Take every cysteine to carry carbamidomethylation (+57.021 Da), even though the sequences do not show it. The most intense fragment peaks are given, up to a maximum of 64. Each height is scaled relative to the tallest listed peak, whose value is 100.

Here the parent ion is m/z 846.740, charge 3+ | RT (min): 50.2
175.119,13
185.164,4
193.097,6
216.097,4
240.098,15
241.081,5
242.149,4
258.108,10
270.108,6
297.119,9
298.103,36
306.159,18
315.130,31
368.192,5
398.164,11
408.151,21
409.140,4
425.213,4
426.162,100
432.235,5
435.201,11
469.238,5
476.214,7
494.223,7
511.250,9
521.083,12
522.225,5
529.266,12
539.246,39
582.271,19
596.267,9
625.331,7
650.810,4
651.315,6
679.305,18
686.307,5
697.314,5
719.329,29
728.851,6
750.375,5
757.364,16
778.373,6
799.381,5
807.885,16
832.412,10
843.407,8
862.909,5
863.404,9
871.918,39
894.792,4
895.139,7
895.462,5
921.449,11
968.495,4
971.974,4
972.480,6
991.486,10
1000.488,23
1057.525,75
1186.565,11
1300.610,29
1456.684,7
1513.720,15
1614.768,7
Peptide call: (-17.03)-QGEQLGTVGATGGVNEPQLHFEMR
ID confidence: 99%
Calculated mass: 2537.1969 Da
Bonds covered: 19 of 23
Protein: Cell division protein DipM (dipM, A0A0H3C9Q9)
Location: 566-589
Protein's organism: Caulobacter vibrioides
Interpreted peaks:
m/z 175.119: y1+
m/z 216.097: int TGG
m/z 240.098: int EQ-H2O
m/z 242.149: int QL
m/z 258.108: int EQ
m/z 270.108: a3+
m/z 297.119: int GEQ-H2O
m/z 298.103: b3+
m/z 306.159: y2+
m/z 315.130: int GEQ
m/z 398.164: a4+
m/z 408.151: b4-H2O+
m/z 409.140: b4-NH3+
m/z 426.162: b4+
m/z 435.201: y3+
m/z 511.250: a5+
m/z 529.266: y8++
m/z 539.246: b5+
m/z 582.271: y4+
m/z 596.267: b6+
m/z 650.810: y10++
m/z 651.315: y10++ M+1
m/z 679.305: b7-H2O+
m/z 697.314: b7+
m/z 719.329: y5+
m/z 728.851: y12++
m/z 757.364: y13++
m/z 778.373: b8-H2O+
m/z 799.381: y14-NH3++
m/z 807.885: y14++
m/z 832.412: y6+
m/z 843.407: y15++
m/z 862.909: y16-H2O++
m/z 863.404: y16-NH3++
m/z 871.918: y16++
m/z 921.449: y17++
m/z 971.974: y18++
m/z 972.480: y18++ M+1
m/z 991.486: y19-H2O++
m/z 1000.488: y19++
m/z 1057.525: y8+
m/z 1186.565: y9+
m/z 1300.610: y10+
m/z 1513.720: y13+
m/z 1614.768: y14+

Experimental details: The sample is from Caulobacter vibrioides. Sample conditions: strain: NA1000 derivative; material: cells; extract: anti-FLAG co-immunoprecipitation after formaldehyde crosslinking. The digestion used trypsin. These are HCD spectra acquired on Q Exactive Plus.